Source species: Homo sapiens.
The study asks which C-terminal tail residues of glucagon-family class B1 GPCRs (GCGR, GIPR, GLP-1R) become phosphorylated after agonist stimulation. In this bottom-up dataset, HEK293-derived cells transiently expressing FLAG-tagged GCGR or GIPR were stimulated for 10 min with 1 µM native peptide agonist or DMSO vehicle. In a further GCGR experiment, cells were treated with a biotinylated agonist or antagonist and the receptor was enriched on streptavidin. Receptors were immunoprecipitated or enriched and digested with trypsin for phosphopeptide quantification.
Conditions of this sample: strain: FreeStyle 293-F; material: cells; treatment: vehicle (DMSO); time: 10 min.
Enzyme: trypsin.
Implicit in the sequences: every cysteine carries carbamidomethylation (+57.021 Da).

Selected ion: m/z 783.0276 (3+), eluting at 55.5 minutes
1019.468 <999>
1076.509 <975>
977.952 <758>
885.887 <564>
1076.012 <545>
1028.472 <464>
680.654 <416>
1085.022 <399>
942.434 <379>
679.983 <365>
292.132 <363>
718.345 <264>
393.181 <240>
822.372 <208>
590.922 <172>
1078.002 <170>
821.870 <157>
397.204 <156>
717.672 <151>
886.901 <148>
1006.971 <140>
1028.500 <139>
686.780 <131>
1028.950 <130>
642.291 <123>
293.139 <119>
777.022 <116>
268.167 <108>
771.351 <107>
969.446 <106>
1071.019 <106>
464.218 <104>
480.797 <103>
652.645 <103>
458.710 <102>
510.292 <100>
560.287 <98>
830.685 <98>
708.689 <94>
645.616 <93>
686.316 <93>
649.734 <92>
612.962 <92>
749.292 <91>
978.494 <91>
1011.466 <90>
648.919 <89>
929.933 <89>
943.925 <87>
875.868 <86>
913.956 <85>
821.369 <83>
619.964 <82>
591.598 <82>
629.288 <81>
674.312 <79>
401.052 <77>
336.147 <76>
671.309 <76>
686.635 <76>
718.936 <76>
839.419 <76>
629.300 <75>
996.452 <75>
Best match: DDKPVNCHQYDGLVELATIC
Certainty: 90%
Chemical formula: C99H155N27O35S2
Monoisotopic mass: 2346.0620 Da
Mass error: -0.5 ppm
Cleavages seen: 7 of 19
From protein: Sarcoplasmic/endoplasmic reticulum calcium ATPase 2 (ATP2A2, P16615)
Residues: 398-417
Species: Homo sapiens
Measured neutral mass: 2346.061 Da
Interpreted peaks: 1019.468 (b18-H2O++), 1076.509 (b19-NH3++), 977.952 (b17++), 885.887 (b15++), 1076.012 (b19-H2O++), 1028.472 (b18++), 1085.022 (b19++), 942.434 (b16++), 292.132 (y2), 393.181 (y3), 822.372 (b14++ 2nd isotope), 821.870 (b14++ isotope), 686.780 (b11++), 777.022 (precursor-H2O+++), 969.446 (b17-NH3++), 464.218 (y4), 821.369 (b14++)